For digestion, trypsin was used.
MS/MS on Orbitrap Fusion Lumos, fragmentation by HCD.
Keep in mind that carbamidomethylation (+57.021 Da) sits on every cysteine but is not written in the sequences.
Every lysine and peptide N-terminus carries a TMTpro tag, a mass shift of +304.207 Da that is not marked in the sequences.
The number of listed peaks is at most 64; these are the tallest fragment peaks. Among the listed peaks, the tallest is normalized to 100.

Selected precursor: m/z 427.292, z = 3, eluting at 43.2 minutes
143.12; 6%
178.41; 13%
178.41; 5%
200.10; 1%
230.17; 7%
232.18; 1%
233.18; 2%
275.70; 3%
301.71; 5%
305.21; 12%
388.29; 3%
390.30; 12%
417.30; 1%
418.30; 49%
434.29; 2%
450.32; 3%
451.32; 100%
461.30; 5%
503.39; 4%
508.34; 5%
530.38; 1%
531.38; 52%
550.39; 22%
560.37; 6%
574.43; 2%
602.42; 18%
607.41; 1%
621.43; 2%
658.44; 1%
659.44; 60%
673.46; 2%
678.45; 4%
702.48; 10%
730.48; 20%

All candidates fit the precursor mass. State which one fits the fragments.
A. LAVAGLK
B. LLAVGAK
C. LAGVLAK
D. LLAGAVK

D
b and y ions matched in the spectrum: 4 for A, 5 for B, 2 for C and 10 for D.

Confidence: 0.99
Assigned peaks:
AGA internal	200.10
y2 2+	275.70
whole tag	305.21
a1	390.30
b1	418.30
y1-NH3	434.29
y1	451.32
a2	503.39
b2	531.38
y2	550.39
a3	574.43
b3	602.42
y3	621.43
b4	659.44
y4	678.45
a5	702.48
b5	730.48